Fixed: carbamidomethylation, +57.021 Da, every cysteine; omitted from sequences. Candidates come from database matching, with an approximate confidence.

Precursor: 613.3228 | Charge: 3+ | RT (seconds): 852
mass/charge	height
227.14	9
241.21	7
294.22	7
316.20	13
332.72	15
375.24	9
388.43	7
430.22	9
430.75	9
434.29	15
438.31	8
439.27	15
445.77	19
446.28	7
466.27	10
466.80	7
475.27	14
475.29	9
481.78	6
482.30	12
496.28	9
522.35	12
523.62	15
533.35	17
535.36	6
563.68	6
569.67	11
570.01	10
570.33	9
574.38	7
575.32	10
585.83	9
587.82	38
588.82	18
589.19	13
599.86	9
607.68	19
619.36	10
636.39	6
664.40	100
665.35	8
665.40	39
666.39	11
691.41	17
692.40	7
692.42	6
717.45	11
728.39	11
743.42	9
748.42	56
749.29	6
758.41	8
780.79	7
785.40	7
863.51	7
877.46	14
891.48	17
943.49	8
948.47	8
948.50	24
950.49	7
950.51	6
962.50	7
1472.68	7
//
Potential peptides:
- LRPAPEPEAEGSAVKRM (99%)
PTMs: none
Elemental formula: C78H132N24O25S
Calculated mass: 1836.9516 Da
Cleavages seen: 11 of 16
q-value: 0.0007
Source protein: Myocyte-specific enhancer factor 2D (MEF2D, Q14814)
Specificity: one end was not made by the enzyme
Stretches of unproven order: L1-R2, P3-A4, P7-E8, S12-A13, K15-R16
Fragment annotation: b_6 = 664.40, y_7 = 748.42, y_11(2+) = 587.82, y_9 = 948.50, b_8(2+) = 445.77, p-H2O(3+) = 607.68, y_4 = 533.35, y_6 = 691.41, y_3 = 434.29, y_15(3+) = 523.62, b_6(2+) = 332.72, y_8(2+) = 439.27, y_8 = 877.46, b_7-H2O = 743.42, b_9-H2O = 943.49, b_4 = 438.31, b_6 isotope = 665.35, b_11(2+) = 574.38, y_6 isotope = 692.40, b_5 = 535.36, y_7 isotope = 749.29, b_16(3+) = 563.68, a_6 = 636.39

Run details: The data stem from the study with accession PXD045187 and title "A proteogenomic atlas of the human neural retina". The sample is from Homo sapiens. Retina homogenised, reduced/alkylated, in-solution digestion with trypsin, chymotrypsin or LysC+AspN; Evosep One C18 (30 samples/day), timsTOF Pro 2, positive mode dda-PASEF. The sample: material: neural retina; clinical group: healthy (no visual impairment). Cleavage enzyme: chymotrypsin. Source instrument: timsTOF Pro 2. Fragments were measured at unit resolution, so match them within 0.5 m/z.